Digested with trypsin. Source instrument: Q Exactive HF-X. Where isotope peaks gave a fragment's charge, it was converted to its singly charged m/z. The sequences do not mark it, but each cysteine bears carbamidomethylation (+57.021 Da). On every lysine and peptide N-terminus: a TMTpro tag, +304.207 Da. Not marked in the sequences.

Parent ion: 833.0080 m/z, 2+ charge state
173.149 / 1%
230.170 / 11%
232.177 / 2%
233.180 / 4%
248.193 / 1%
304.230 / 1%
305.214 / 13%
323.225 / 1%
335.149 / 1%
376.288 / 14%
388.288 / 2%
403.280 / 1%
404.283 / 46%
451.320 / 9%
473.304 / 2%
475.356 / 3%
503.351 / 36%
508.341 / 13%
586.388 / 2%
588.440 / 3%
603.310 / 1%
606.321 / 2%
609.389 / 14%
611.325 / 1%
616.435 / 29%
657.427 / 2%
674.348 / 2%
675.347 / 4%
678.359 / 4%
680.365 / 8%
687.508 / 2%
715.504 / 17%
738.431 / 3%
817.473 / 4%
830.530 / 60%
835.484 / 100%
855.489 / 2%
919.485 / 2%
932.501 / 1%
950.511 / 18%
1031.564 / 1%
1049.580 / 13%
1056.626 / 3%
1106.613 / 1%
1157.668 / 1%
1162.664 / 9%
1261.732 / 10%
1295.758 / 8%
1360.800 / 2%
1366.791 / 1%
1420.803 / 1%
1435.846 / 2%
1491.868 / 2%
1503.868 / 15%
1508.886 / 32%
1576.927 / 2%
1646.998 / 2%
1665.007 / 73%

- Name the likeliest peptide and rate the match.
  VVIVDPETGK
P(correct): 99%
Next best: none

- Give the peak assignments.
  451.320  y1
508.341  y2
609.389  y3
738.431  y4
835.484  y5
950.511  y6
1049.580  y7
1162.664  y8
1261.732  y9
404.283  b1
503.351  b2
616.435  b3
715.504  b4
830.530  b5
1056.626  b7
1157.668  b8
817.473  y5-H2O
932.501  y6-H2O
1031.564  y7-H2O
376.288  a1
475.356  a2
588.440  a3
687.508  a4
1665.007  prec
305.214  intact tag